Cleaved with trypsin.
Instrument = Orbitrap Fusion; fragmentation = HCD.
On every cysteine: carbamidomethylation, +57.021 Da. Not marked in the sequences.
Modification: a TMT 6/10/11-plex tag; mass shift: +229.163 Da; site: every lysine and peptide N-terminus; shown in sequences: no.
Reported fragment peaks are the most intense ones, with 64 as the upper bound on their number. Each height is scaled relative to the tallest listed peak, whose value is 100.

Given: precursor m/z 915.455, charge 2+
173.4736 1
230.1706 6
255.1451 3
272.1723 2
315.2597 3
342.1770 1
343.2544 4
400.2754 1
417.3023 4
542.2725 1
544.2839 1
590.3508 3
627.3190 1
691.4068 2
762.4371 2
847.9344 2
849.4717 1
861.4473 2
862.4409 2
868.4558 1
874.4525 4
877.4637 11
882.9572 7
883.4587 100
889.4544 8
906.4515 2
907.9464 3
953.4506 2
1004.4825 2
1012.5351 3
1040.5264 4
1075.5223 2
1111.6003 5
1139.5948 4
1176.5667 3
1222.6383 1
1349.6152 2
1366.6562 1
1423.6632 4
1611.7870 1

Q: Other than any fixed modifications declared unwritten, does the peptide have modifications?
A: Yes, namely oxidation to kynurenine on W3 and oxidation on M9.

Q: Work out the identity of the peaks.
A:
- tag ion, 230.1706
- y2-NH3, 255.1451
- y2, 272.1723
- a1, 315.2597
- y3-NH3, 342.1770
- b1, 343.2544
- b2, 400.2754
- y5, 544.2839
- b3, 590.3508
- y6-CH4SO, 627.3190
- b5, 762.4371
- a6, 849.4717
- b6, 877.4637
- parent-CH4SO^2, 883.4587
- y8-CH4SO, 889.4544
- parent-H2O^2, 906.4515
- y8, 953.4506
- y9-CH4SO, 1004.4825
- a7, 1012.5351
- b7, 1040.5264
- y10-CH4SO, 1075.5223
- a8, 1111.6003
- b8, 1139.5948
- y11-CH4SO, 1176.5667
- b9-CH4SO, 1222.6383
- y13-CH4SO, 1423.6632

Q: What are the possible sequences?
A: LGW[Trp->Kynurenin]TADYVM[Oxidation]ANSPR (prob. 0.90)